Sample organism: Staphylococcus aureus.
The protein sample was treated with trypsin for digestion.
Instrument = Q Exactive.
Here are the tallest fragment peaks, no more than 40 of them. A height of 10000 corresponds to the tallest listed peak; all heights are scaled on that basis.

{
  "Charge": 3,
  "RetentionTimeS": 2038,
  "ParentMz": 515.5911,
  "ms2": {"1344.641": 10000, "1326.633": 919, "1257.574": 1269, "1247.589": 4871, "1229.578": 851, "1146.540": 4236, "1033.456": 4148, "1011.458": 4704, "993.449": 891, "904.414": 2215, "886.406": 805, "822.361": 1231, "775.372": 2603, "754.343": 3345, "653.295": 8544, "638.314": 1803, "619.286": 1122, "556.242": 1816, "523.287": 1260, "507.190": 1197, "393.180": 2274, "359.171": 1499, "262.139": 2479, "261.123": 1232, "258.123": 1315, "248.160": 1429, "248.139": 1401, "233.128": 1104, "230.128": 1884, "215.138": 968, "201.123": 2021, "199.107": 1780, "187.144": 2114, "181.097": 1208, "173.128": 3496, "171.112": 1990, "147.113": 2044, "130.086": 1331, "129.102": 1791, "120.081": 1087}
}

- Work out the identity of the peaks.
  147.113 [y1]; 248.160 [y2]; 523.287 [y4]; 638.314 [y5]; 775.372 [y6]; 904.414 [y7]; 1033.456 [y8]; 1146.540 [y9]; 1247.589 [y10]; 1344.641 [y11]; 201.123 [b2]; 129.102 [y1-H2O]; 130.086 [y1-NH3]; 886.406 [y7-H2O]; 1229.578 [y10-H2O]; 1326.633 [y11-H2O]; 173.128 [a2]; 171.112 [PT-CO internal]; 181.097 [PT-H2O internal]; 187.144 [TI-CO internal]; 199.107 [PT internal]; 215.138 [TI internal]; 120.081 [immonium F]

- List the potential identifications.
  LSPTIEEHDFQTK [secure]

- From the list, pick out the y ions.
  y1, y2, y4, y5, y6, y7, y8, y9, y10 and y11.

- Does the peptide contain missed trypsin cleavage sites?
  The peptide contains none.

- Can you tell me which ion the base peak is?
  m/z 1344.641 corresponds to y11, i.e. the last 11 residues (PTIEEHDFQTK), charge 1+.